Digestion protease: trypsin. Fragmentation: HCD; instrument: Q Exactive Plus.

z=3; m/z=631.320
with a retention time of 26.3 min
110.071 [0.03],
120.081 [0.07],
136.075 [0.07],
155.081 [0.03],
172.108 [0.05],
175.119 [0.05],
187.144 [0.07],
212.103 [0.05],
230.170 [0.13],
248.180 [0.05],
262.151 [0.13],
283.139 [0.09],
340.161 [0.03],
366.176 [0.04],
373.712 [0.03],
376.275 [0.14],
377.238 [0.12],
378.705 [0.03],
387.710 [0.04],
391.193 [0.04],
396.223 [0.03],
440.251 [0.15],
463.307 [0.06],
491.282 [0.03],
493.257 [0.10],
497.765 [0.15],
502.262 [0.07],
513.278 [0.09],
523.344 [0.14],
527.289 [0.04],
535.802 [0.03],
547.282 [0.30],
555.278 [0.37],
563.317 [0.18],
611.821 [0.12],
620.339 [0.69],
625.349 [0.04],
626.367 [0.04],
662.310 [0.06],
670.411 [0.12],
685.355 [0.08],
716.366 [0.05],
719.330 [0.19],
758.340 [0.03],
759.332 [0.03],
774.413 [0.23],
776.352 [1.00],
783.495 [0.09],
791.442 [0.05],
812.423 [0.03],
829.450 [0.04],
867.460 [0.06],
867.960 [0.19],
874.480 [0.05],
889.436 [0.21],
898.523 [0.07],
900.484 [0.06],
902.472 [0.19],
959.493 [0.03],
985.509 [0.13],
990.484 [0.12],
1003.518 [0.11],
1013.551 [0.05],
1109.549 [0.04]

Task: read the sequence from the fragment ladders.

Neutral mass 1890.938 Da (precursor m/z 631.320, 3+).

The y series is read from the C-terminus and starts from water plus a proton (19.018):
y1 175.119: +156.101 = R
y2 262.151: +87.032 = S
y3 391.193: +129.042 = E
y(n) 547.282: +156.089 = a gap that fits R, or G + V (order open)
y(n) 662.310: +115.028 = D
y(n) 719.330: +57.020 = G
y(n) 776.352: +57.022 = G
y(n) 889.436: +113.084 = L/I
y(n) 990.484: +101.048 = T
Mass difference, last y ion to MH+: 901.46 = an unassigned stretch

From a start of one proton (1.007), the b ions read from the N-terminal end:
b1 377.238: +376.231 = F with the terminal +229.16
b2 563.317: +186.079 = W
b3 620.339: +57.022 = G
b5 774.413: +154.074 = a gap that fits G + P (order open)
b6 902.472: +128.059 = Q
b7 1003.518: +101.046 = T

These steps get as far as (tmt)-FWG[gap 154.074]QTLGGD[gap 156.089]ESR, leaving the gaps open. Leu and Ile weigh the same, so both are written L.

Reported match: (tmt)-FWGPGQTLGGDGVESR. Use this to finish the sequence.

PG weighs 154.074, for the gap of 154.074.
GV weighs 156.090, for the gap of 156.089.
Total: 1890.943 Da calculated, 1890.938 Da from the precursor.

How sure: 0.99
Marked peaks:
- y8+, 776.35
- b3+, 620.34
- y5+, 547.28
- b5+, 774.41
- y9+, 889.44
- y7+, 719.33
- b6+, 902.47
- b2+, 563.32
- intact tag, 230.17
- y2+, 262.15
- b7-H2O+, 985.51
- y10+, 990.48
- b1+, 377.24
- b7+, 1003.52
- internal-PGQ, 283.14
- F immonium, 120.08
- y6+, 662.31
- y1+, 175.12
- internal-GPG, 212.10
- a6+, 874.48
- y3+, 391.19
- internal-GP, 155.08
- y8-H2O+, 758.34
- internal-GPGQ, 340.16
- y8-NH3+, 759.33